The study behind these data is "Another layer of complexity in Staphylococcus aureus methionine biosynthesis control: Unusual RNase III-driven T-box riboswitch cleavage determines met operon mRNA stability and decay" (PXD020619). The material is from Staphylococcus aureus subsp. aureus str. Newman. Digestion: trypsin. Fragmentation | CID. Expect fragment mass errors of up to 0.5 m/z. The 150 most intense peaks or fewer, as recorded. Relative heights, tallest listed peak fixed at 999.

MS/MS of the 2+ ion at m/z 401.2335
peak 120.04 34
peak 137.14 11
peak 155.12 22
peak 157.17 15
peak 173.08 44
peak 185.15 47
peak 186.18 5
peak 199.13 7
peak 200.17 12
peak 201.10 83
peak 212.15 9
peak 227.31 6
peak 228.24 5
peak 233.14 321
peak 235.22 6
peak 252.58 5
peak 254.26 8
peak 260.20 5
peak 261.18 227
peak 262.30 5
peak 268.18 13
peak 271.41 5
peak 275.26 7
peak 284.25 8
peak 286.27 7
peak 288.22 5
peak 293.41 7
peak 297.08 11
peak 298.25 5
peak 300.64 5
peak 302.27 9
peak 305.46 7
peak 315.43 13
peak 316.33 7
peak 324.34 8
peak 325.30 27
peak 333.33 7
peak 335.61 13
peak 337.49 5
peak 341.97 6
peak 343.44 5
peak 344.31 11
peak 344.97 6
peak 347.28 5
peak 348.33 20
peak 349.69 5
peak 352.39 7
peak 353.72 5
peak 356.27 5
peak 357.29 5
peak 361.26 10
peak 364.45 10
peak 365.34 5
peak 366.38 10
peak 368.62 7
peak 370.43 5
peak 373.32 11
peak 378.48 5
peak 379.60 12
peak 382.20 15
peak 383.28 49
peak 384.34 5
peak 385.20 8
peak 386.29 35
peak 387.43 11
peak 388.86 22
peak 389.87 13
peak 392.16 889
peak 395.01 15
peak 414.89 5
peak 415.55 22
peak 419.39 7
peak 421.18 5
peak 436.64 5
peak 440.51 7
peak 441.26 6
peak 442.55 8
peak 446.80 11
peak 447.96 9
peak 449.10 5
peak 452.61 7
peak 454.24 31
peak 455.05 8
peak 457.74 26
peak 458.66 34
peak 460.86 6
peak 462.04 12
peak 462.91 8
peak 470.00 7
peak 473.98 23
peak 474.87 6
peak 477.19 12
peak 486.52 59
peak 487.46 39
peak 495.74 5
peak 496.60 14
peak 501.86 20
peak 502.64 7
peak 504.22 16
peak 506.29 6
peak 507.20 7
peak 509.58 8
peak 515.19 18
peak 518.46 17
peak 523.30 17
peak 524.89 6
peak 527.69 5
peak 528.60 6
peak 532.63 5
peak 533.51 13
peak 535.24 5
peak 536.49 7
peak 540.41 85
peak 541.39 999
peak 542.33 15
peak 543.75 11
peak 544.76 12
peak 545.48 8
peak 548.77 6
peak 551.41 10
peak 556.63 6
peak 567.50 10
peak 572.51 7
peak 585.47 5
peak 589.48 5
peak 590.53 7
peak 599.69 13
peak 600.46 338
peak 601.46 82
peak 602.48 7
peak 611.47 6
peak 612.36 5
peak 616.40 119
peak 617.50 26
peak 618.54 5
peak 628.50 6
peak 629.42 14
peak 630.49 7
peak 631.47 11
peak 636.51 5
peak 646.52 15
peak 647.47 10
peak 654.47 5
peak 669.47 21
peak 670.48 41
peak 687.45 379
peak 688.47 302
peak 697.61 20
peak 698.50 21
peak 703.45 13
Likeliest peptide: IFSEIGK[+8.0142]
Conf.: very likely
Calculated monoisotopic mass: 800.4524 Da; Precursor mass error: +0.1 ppm; Cleavages seen: 5 of 6; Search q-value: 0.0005; Measured neutral mass: 800.452 Da; Order not fixed by the main ion series: I5-G6
Identified fragments: 120.04 [imm. F] | 155.12 [y1+] | 233.14 [a2+] | 261.18 [b2+] | 325.30 [y3+] | 348.33 [b3+] | 392.16 [p-H2O++] | 454.24 [y4+] | 455.05 [y4+ 13C] | 541.39 [y5+] | 542.33 [y5+ 13C] | 670.48 [y6-H2O+] | 688.47 [y6+]